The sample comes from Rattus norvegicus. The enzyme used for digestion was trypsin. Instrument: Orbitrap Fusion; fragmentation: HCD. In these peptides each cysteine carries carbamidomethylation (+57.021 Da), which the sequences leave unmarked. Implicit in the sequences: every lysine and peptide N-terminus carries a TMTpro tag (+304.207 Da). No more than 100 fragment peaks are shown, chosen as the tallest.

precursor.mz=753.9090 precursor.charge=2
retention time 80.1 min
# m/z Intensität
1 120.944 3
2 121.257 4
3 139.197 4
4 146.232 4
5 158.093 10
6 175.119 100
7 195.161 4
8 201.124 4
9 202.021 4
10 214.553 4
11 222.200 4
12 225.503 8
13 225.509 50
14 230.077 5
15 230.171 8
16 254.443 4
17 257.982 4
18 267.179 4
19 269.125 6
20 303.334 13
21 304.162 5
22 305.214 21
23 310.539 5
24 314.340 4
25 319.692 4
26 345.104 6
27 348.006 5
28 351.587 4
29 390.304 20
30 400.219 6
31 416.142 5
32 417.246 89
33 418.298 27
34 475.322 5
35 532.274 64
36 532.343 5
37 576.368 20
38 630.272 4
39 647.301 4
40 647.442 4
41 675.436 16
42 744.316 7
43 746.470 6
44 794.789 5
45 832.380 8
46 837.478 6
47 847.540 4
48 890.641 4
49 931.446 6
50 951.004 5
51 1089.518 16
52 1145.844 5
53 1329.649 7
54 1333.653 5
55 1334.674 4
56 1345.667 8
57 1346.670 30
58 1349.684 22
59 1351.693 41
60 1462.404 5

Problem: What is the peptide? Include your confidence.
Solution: {"IGTVANDDLER": "99%"}

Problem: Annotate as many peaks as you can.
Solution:
* 175.12 = y1 +R
* 304.16 = y2 +E
* 417.25 = y3 +L
* 532.27 = y4 +D
* 647.30 = y5 +D
* 832.38 = y7 +AN
* 931.45 = y8 +V
* 1089.52 = y10 +GT
* 418.30 = b1 +I
* 475.32 = b2 +G
* 576.37 = b3 +T
* 675.44 = b4 +V
* 746.47 = b5 +A
* 158.09 = y1-17
* 400.22 = y3-17
* 630.27 = y5-17
* 744.32 = y6-17
* 390.30 = a1
* 647.44 = a4
* 201.12 = TV internal
* 230.08 = ND internal
* 345.10 = NDD internal
* 416.14 = ANDD internal
* 305.21 = cleaved tag